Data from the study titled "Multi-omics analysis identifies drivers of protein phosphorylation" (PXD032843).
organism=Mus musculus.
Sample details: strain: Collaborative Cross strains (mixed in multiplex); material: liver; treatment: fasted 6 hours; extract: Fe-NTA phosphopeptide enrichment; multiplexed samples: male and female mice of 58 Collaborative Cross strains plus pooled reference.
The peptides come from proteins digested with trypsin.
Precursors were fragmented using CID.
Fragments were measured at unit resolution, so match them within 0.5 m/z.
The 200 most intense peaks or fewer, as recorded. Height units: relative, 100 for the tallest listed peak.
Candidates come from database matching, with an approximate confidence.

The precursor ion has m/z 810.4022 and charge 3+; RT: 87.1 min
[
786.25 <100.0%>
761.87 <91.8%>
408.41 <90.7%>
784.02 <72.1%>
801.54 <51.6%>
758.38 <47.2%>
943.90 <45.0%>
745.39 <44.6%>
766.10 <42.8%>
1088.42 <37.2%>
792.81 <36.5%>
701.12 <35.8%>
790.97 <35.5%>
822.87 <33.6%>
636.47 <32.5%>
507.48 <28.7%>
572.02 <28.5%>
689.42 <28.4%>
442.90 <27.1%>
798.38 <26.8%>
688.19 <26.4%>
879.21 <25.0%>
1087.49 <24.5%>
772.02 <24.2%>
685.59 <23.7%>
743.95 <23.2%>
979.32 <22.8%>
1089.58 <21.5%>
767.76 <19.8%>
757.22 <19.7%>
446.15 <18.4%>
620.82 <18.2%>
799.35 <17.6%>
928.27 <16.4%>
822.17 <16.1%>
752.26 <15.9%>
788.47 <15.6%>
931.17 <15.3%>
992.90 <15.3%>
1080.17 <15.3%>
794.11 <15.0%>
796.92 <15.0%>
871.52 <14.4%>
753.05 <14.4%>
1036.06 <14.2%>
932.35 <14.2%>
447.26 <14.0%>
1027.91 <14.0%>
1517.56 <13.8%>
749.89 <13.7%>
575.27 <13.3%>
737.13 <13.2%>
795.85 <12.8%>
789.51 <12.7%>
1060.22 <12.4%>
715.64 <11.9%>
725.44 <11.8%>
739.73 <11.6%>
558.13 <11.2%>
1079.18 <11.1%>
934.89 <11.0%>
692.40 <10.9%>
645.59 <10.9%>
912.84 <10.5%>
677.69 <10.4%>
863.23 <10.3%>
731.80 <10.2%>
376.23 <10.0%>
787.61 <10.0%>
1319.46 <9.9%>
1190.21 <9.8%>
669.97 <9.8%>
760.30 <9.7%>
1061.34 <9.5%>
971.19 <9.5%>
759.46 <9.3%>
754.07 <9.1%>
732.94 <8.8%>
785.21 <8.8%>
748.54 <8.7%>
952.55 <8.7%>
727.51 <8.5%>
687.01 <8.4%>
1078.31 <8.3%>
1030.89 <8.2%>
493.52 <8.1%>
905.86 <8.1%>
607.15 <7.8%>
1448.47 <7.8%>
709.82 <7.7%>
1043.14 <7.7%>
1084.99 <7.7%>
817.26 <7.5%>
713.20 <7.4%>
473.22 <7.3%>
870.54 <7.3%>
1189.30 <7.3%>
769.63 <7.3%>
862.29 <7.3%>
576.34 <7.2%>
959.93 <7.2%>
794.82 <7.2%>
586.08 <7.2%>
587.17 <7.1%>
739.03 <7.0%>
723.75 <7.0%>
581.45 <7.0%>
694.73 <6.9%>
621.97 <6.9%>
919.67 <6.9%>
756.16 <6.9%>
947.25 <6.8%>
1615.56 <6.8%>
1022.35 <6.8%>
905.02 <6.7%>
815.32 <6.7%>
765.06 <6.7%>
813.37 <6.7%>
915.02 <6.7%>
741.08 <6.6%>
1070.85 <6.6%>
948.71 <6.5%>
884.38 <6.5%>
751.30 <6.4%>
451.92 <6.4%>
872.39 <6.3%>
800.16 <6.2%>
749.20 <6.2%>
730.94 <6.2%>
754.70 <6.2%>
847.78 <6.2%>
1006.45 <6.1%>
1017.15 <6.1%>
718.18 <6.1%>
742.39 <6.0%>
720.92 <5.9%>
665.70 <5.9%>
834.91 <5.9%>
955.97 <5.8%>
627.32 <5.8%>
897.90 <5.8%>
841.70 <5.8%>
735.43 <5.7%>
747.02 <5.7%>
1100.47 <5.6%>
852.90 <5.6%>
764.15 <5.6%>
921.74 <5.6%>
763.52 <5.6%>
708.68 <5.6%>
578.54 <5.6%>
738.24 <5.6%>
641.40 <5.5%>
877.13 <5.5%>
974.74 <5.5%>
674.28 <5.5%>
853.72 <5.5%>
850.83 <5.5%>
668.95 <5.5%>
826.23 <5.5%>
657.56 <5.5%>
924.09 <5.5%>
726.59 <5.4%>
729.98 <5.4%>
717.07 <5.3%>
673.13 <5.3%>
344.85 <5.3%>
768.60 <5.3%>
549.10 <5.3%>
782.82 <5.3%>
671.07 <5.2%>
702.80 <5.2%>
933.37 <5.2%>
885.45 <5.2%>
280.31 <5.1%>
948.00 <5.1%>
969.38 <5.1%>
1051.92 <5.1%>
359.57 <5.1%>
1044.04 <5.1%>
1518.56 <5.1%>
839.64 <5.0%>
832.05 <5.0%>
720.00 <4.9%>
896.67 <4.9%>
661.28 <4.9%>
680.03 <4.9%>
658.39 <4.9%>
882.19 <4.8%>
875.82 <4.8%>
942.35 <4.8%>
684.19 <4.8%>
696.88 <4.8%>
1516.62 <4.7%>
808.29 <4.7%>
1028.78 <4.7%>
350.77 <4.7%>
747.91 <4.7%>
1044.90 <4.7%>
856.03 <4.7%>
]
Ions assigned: 446.15 y4; 575.27 y5 +E; 408.41 b3++ +(tmt)-K(tmt)ID; 620.82 b6++ +S(ph)EE; 685.59 b7++ +E; 749.89 b8++ +E; 871.52 b10++ +NE; 928.27 b11++ +L; 992.90 b12++ +E; 1027.91 b13++ +A; 442.90 b4-H3PO4++; 507.48 b5-H3PO4++; 572.02 b6-H3PO4++; 636.47 b7-H3PO4++; 701.12 b8-H3PO4++; 758.38 b9-H3PO4++; 822.87 b10-H3PO4++; 879.21 b11-H3PO4++; 943.90 b12-H3PO4++; 979.32 b13-H3PO4++; 1079.18 b15-H3PO4++; 787.61 a3
Peptide: (tmt)-K(tmt)IDS(ph)EEEENELEALSR
Assignment confidence: 99%
Mods: a TMT 6/10/11-plex tag on the N-terminus, a TMT 6/10/11-plex tag on K1 and phosphorylation on S4; Elemental formula: C93[13C]8H168N23[15N]2O41P; Calculated mass: 2428.1776 Da; Explained intensity: 23%; Backbone bonds with an ion: 8 of 15; Source protein: Kinesin family member 13A (Kif13a, A0A286YEC5); Taxon: Mus musculus; Order not fixed by the main ion series: K1-D3, S4-E6, N9-E10, L14-R16